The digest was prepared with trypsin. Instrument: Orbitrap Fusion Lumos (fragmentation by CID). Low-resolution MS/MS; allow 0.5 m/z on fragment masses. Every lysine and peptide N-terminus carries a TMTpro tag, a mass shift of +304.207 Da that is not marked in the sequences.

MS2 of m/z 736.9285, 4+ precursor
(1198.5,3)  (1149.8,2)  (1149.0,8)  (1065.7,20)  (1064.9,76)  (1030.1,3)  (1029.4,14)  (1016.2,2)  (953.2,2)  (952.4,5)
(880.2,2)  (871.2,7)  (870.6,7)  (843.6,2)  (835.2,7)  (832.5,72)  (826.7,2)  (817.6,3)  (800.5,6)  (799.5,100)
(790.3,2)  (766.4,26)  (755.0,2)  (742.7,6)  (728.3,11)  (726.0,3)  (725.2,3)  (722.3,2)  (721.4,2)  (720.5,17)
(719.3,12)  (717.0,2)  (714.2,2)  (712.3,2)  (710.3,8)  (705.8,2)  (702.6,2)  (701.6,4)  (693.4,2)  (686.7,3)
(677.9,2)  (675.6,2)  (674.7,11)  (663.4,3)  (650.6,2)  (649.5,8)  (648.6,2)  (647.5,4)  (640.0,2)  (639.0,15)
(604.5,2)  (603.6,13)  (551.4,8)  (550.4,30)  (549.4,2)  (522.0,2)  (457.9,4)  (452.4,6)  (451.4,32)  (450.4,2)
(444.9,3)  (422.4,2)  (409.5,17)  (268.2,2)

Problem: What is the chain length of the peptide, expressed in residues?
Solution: It contains 24 residues.

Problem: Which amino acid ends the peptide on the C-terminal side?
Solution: It is lysine (K).

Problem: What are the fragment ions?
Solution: 451.4 (y1 +K) | 550.4 (y2 +V) | 649.5 (y3 +V) | 720.5 (y4 +A) | 817.6 (y5 +P) | 409.5 (y5^2) | 444.9 (y6^2 +A) | 952.4 (y16^2) | 1016.2 (y17^2 +Q) | 647.5 (b4) | 603.6 (b9^2) | 639.0 (b10^2 +A) | 674.7 (b11^2 +A) | 1029.4 (b18^2) | 1064.9 (b19^2 +A) | 1149.0 (b21^2 +PA) | 1198.5 (b22^2 +V) | 799.5 (y13^2 or y5-H2O) | 452.4 (y1 M+1) | 551.4 (y2 M+1) | 648.6 (b4 M+1) | 650.6 (y3 M+1) | 721.4 (y4 M+1)

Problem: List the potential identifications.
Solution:
1) TVAAPVAQYAAPAVAHYAAPAVVK - 99%